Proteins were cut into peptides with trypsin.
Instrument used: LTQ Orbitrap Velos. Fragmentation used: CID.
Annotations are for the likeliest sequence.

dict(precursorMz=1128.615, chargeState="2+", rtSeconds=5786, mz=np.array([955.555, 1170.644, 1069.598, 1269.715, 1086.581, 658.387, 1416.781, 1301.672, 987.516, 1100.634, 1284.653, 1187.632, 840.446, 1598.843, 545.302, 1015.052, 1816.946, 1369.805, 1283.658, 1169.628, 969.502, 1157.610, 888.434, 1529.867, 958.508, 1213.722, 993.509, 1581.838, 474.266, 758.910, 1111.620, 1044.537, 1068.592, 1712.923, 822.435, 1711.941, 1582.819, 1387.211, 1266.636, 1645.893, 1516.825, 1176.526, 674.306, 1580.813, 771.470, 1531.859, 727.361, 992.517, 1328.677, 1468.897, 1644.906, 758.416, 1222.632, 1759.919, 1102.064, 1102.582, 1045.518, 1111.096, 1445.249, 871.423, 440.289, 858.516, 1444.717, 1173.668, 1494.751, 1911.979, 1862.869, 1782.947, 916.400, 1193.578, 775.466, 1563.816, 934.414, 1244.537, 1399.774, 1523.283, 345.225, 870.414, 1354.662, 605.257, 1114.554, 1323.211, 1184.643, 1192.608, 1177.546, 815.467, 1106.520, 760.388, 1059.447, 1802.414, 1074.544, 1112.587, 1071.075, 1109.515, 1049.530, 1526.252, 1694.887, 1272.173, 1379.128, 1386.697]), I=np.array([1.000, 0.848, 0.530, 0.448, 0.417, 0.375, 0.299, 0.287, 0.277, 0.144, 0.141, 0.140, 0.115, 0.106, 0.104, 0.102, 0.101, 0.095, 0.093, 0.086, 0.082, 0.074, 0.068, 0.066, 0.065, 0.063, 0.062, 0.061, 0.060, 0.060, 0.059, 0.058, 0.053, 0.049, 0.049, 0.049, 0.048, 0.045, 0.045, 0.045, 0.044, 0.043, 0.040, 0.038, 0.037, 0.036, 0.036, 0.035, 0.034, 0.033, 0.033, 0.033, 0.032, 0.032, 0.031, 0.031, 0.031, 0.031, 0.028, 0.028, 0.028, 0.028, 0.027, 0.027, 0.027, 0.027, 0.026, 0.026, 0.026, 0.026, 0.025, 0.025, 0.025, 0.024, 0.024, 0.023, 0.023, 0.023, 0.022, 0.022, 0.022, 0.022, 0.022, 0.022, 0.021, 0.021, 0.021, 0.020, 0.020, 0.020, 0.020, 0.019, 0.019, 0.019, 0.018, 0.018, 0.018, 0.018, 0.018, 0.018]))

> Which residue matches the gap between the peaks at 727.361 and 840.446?
Gap: 113.085 | Match: leucine or isoleucine (L/I) | Residue mass: 113.084

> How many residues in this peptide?
21 residues in total.

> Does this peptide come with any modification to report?
The answer is no.

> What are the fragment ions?
955.56: y9, 1170.64: y11, 1069.60: y10, 1269.72: y12, 1086.58: b10, 658.39: y6, 1416.78: y13, 1301.67: b12, 987.52: b9, 1284.65: b12-NH3, 1187.63: b11, 840.45: b8, 1598.84: b15, 545.30: y5, 1015.05: y19++, 1816.95: y17, 1283.66: b12-H2O, 1169.63: b11-H2O, 969.50: b9-H2O, 1529.87: y14, 958.51: y18++, 474.27: y4, 822.44: b8-H2O, 771.47: y7, 727.36: b7, 1644.91: y15, 1759.92: y16, 440.29: b4, 1782.95: b17, 345.23: y3, 1694.89: b16-NH3

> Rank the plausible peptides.
VQLVGDDLFVTNPSILAEGIR 99%

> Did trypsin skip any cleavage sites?
Missed sites: 0.

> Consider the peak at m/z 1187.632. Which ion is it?
m/z 1187.632 is b11: the first 11 residues (VQLVGDDLFVT), charge 1+.

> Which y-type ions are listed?
y3, y4, y5, y6, y7, y9, y10, y11, y12, y13, y14, y15, y16, y17, y18 and y19.

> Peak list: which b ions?
b4, b7, b8, b9, b10, b11, b12, b15 and b17.